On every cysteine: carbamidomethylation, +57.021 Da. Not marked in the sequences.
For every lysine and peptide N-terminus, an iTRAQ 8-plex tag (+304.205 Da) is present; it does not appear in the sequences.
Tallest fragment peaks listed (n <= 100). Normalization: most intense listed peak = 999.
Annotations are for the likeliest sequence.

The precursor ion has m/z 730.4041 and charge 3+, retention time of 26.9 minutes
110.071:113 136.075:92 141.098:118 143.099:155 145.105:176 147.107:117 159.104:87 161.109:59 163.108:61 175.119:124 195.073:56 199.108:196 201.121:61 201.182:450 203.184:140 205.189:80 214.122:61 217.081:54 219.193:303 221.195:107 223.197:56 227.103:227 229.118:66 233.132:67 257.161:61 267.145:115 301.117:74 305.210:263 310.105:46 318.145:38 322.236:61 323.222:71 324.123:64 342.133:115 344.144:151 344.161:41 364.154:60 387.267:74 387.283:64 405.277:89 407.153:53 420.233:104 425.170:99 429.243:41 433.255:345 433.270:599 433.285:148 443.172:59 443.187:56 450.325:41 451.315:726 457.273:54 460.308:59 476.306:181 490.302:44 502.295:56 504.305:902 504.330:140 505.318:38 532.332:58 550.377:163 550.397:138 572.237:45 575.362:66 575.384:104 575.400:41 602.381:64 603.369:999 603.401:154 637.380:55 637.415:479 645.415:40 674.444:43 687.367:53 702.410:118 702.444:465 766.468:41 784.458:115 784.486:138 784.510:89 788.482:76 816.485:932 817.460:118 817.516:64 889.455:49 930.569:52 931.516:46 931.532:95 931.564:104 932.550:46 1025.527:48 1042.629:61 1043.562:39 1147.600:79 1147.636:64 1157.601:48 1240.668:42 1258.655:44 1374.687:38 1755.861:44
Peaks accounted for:
- y1 +K, 451.32
- y2 +V, 550.38
- y3 +S, 637.42
- y4 +F, 784.49
- y5 +F, 931.56
- y7 +N[Deamidated]T, 1147.64
- y9++ +PE, 687.37
- b1 +Q, 433.27
- b2 +A, 504.31
- b3 +V, 603.37
- b4 +V, 702.44
- b5 +N, 816.49
- b8 +PEN[Deamidated], 1157.60
- b9 +T, 1258.66
- y4-H2O, 766.47
- y5-H2O++, 457.27
- b9-H2O, 1240.67
- a1, 405.28
- a2, 476.31
- a3, 575.38
- a4, 674.44
- internal PE-CO, 199.11
- internal N[Deamidated]T, 217.08
- internal PE, 227.10
- cleaved tag, 305.21
Matches:
#1 QAVVNPEN[Deamidated]TFFSVK, 0.95
Modified residues: deamidation on N8; Formula: C86[13C]14H157N23[15N]2O29; Calculated mass: 2188.1989 Da; Precursor error: -3.9 ppm; Bond coverage: 12 of 13; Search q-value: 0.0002; Observed mass: 2188.190 Da; Order not fixed by the main ion series: P6-E7

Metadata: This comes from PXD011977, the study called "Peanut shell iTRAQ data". The sample was obtained from Arachis hypogaea. Experimental condition: run type: fraction series; material: shell; extract: high-pH reversed-phase peptide fraction; itraq channels: mixed treatment conditions. Digestion protease: trypsin. Which instrument? TripleTOF 5600.